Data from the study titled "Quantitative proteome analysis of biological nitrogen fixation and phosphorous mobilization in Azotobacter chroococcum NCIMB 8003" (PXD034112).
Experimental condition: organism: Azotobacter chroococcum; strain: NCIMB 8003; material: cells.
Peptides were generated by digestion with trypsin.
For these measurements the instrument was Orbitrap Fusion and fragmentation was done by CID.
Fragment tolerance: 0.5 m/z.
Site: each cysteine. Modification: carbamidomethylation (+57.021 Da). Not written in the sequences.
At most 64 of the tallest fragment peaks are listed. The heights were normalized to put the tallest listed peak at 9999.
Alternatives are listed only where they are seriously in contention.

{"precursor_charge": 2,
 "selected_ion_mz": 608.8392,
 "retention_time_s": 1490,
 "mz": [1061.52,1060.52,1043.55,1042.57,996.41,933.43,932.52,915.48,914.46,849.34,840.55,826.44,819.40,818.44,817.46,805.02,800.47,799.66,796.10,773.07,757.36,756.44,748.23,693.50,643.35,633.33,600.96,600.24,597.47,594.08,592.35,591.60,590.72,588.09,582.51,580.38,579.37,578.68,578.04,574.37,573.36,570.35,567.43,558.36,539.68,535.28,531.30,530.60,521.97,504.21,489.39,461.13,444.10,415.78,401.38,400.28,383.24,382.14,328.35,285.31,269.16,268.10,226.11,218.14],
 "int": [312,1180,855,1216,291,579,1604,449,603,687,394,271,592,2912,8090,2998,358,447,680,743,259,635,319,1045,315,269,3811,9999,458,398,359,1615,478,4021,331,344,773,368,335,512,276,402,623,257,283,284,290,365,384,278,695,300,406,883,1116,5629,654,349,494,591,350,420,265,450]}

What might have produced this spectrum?
RKDGWLSAQR, 0.99

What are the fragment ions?
574.37 -> y(5); 817.46 -> y(7); 932.52 -> y(8); 1060.52 -> y(9); 285.31 -> b(2); 400.28 -> b(3); 643.35 -> b(5); 756.44 -> b(6); 1042.57 -> b(9); 268.10 -> b(2)-NH3; 383.24 -> b(3)-NH3; 826.44 -> b(7)-NH3; 600.24 -> precursor-H2O++; 401.38 -> b(3) 13C; 757.36 -> b(6) 13C; 818.44 -> y(7) 13C; 933.43 -> y(8) 13C; 1061.52 -> y(9) 13C

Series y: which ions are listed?
y5, y7, y8 and y9.

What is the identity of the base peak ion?
m/z: 600.24 | Ion: precursor-H2O++ | Description: the whole peptide after loss of water

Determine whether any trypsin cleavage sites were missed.
2: after R1 and K2.

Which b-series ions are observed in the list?
b2, b3, b5, b6 and b9.